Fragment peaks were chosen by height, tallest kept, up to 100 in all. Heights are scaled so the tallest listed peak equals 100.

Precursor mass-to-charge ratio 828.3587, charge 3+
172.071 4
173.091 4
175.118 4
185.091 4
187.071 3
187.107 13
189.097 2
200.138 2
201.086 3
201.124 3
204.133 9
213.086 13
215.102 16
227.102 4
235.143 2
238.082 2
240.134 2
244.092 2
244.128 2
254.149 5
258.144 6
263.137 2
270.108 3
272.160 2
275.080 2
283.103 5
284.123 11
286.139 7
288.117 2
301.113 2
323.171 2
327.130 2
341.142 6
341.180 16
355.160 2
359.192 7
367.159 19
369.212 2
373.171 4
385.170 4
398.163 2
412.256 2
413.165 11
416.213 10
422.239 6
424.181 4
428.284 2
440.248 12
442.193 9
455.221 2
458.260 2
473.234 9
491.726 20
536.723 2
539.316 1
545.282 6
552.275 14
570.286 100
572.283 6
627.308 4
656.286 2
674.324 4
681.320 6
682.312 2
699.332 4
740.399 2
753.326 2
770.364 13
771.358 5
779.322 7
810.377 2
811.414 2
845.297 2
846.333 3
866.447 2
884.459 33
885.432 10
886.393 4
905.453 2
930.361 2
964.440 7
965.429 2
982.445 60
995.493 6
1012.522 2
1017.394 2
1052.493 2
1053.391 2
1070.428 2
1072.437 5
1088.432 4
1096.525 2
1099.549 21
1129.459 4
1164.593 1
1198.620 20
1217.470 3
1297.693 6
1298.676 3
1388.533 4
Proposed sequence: VDASGPENC(cam)SAEGNLPDAEPGPDGK [99%]
Formula: C100H155N29O43S
Calculated monoisotopic mass: 2482.0554 Da
Matched intensity: 61%
Cleavages seen: 16 of 24
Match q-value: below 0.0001
Protein: Plant heme peroxidase family profile domain-containing protein (PHATRDRAFT_47395, B7G386)
Position in protein: 150-174
Organism: Phaeodactylum tricornutum
Neutral mass: 2482.054 Da
Order not fixed by the main ion series: V1-D2, G5-E7, N8-C9, G13-N14, P16-D17, P22-D23, G24-K25
Peaks accounted for:
570.286  y6
982.445  y10
491.726  y10++
367.159  PGPD internal
215.102  b2
552.275  y6-H2O
770.364  y8
187.107  a2
213.086  PD internal
284.123  GPE internal
413.165  PDAE internal
416.213  y4
204.133  y2
473.234  y5
964.440  y10-H2O
286.139  b3
258.144  a3
681.320  y7-H2O
341.142  PEN internal
283.103  EGN-H2O internal
172.071  GN internal
185.091  PD-CO internal
699.332  y7
1388.533  b14
373.171  b4
227.102  PE internal
173.091  AE-CO internal
1088.432  b11
424.181  PGPDG internal
187.071  DA internal
270.108  GPD internal
201.086  AE internal
1217.470  b12
244.092  EN internal
327.130  GPDG internal
355.160  b4-H2O
930.361  b9
288.117  SAE internal
1017.394  b10
455.221  y5-H2O
301.113  EGN internal
656.286  b7
275.080  NC(cam) internal
398.163  GPEN internal
Likely interfering peptide: SVATVVSQPIEGGHFK (2+), giving b4 359.192, b5 458.260, y5 545.282, y6 674.324, y8 884.459, y9 1012.522, y10 1099.549, y11 1198.620, y12 1297.693

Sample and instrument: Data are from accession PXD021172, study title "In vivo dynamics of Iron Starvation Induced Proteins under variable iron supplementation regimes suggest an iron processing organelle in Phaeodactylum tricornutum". Sample species: Phaeodactylum tricornutum. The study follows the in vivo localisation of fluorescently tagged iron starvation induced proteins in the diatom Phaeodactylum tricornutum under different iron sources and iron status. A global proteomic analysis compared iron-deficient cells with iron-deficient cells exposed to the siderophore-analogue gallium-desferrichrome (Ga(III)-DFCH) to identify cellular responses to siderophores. Experimental condition: material: cells. enzyme=trypsin. MS used: Q Exactive Plus.